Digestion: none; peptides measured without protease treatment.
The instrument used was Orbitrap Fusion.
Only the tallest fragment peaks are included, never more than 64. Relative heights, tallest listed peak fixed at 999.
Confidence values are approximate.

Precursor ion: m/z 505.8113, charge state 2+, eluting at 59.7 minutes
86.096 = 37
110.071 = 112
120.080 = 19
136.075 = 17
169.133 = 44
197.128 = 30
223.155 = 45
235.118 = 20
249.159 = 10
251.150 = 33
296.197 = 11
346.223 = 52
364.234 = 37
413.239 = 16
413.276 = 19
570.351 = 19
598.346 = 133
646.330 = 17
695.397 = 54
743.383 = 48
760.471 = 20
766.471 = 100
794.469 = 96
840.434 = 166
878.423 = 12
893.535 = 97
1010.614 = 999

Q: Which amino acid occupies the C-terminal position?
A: That is valine (V).

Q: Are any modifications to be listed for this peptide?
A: No modification to report.

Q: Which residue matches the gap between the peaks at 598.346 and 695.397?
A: Here the gap is 97.051, a match for proline (P) with its residue mass of 97.053.

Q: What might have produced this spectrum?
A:
* HILPHPVVV (very strong, 99%)

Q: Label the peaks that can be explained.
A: 1010.614 -> prec, 598.346 -> b5, 110.071 -> H immonium, 766.471 -> a7, 893.535 -> b8, 794.469 -> b7, 695.397 -> b6, 346.223 -> b3-H2O, 223.155 -> a2, 86.096 -> L/I immonium, 364.234 -> b3, 251.150 -> b2, 760.471 -> y7, 570.351 -> a5, 413.276 -> y4, 296.197 -> int. PVV

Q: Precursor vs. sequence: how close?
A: Calculated m/z: 505.8109; error: +0.8 ppm.

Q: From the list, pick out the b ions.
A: b2, b3, b5, b6, b7 and b8.